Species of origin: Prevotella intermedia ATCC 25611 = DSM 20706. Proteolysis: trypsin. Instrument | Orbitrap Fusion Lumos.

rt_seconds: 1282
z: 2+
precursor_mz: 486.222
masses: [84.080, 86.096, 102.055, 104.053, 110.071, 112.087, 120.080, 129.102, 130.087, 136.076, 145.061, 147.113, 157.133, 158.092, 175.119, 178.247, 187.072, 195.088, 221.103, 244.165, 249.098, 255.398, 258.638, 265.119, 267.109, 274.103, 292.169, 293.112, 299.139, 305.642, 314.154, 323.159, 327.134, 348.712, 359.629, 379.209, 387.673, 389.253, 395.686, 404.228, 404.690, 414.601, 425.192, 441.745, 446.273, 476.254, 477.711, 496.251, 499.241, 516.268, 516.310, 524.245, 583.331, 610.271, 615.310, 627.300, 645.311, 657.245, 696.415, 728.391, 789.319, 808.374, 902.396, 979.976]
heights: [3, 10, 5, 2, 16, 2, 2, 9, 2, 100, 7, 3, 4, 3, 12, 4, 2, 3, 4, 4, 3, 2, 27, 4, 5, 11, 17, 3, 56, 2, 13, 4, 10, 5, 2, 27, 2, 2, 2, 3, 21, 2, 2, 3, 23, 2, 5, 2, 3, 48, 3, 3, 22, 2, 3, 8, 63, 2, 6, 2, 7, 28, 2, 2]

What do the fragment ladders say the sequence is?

The precursor has m/z 486.222 and charge 2+, which gives a neutral mass of 970.429 Da.

y series, C-terminal residue first, counted from water plus a proton (19.018):
y1 175.119: +156.101 = R
y3 379.209: +204.090 = maybe F + G; order not shown
y4 516.268: +137.059 = H
y5 645.311: +129.043 = E
y6 808.374: +163.063 = Y
Delta mass, final y ion to intact peptide (MH+): 163.06 = Y

Sequence with mass gaps: YYEH[204.090 Da]R.

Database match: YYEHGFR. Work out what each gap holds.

GF weighs 204.090, for the gap of 204.090.
Its calculated mass is 970.430 Da, and the precursor gives 970.429.

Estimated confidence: 99%
Peaks accounted for: 102.055 [imm. E], 110.071 [imm. H], 112.087 [imm. R-NH3], 120.080 [imm. F], 136.076 [imm. Y], 158.092 [y1-NH3+], 175.119 [y1+], 195.088 [HG internal], 249.098 [EH-H2O internal], 258.638 [y4++], 265.119 [YE-CO internal], 267.109 [EH internal], 293.112 [YE internal], 299.139 [a2+], 314.154 [y5-H2O++], 323.159 [y5++], 327.134 [b2+], 379.209 [y3+], 395.686 [y6-H2O++], 404.690 [y6++], 477.711 [prec-NH3++], 499.241 [y4-NH3+], 516.268 [y4+], 627.300 [y5-H2O+], 645.311 [y5+], 808.374 [y6+]